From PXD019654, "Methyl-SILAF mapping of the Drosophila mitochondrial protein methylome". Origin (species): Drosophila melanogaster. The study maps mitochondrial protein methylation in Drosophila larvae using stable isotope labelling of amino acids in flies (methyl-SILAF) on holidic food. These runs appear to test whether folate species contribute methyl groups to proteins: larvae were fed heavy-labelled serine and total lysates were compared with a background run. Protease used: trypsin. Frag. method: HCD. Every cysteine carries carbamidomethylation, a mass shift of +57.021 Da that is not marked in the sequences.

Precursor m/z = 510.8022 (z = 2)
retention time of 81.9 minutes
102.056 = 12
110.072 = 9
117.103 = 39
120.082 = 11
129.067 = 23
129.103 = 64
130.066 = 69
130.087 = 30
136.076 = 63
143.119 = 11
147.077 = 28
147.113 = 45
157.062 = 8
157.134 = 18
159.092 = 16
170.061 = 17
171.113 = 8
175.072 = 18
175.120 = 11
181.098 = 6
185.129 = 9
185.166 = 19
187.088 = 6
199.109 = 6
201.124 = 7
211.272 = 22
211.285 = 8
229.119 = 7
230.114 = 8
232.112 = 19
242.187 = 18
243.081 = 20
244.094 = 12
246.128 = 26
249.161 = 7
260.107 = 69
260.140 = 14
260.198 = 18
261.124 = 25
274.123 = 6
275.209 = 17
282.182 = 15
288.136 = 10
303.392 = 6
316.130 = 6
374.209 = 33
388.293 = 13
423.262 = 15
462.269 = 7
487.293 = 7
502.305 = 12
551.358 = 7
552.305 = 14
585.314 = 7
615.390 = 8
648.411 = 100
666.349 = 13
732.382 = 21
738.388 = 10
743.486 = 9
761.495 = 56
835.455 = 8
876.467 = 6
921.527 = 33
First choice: VCLPYLKK [confident, 99%]
Modified residues: only the fixed ones; Chemical formula: C48H81N11O11S; Error: +5.9 ppm; Intensity explained: 45%; Cleavages seen: 7 of 7; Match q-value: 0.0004; From protein: Hydroxysteroid dehydrogenase-like protein 2 (Hsdl2, Q9VB10)
Annotated peaks:
102.056 = 12 = none
110.072 = 9 = none
117.103 = 39 = none
120.082 = 11 = none
129.067 = 23 = none
129.103 = 64 = y1-H2O
130.066 = 69 = none
130.087 = 30 = y1-NH3
136.076 = 63 = immonium Y
143.119 = 11 = none
147.077 = 28 = none
147.113 = 45 = y1
157.062 = 8 = none
157.134 = 18 = none
159.092 = 16 = none
170.061 = 17 = none
171.113 = 8 = none
175.072 = 18 = none
175.120 = 11 = none
181.098 = 6 = none
185.129 = 9 = none
185.166 = 19 = none
187.088 = 6 = none
199.109 = 6 = none
201.124 = 7 = none
211.272 = 22 = none
211.285 = 8 = none
229.119 = 7 = none
230.114 = 8 = none
232.112 = 19 = a2
242.187 = 18 = none
243.081 = 20 = none
244.094 = 12 = none
246.128 = 26 = none
249.161 = 7 = none
260.107 = 69 = b2
260.140 = 14 = none
260.198 = 18 = none
261.124 = 25 = none
274.123 = 6 = none
275.209 = 17 = y2
282.182 = 15 = none
288.136 = 10 = none
303.392 = 6 = none
316.130 = 6 = none
374.209 = 33 = int. LPY
388.293 = 13 = y3
423.262 = 15 = none
462.269 = 7 = none
487.293 = 7 = int. LPYL
502.305 = 12 = int. PYLK
551.358 = 7 = y4
552.305 = 14 = none
585.314 = 7 = none
615.390 = 8 = none
648.411 = 100 = y5
666.349 = 13 = none
732.382 = 21 = none
738.388 = 10 = none
743.486 = 9 = none
761.495 = 56 = y6
835.455 = 8 = none
876.467 = 6 = none
921.527 = 33 = y7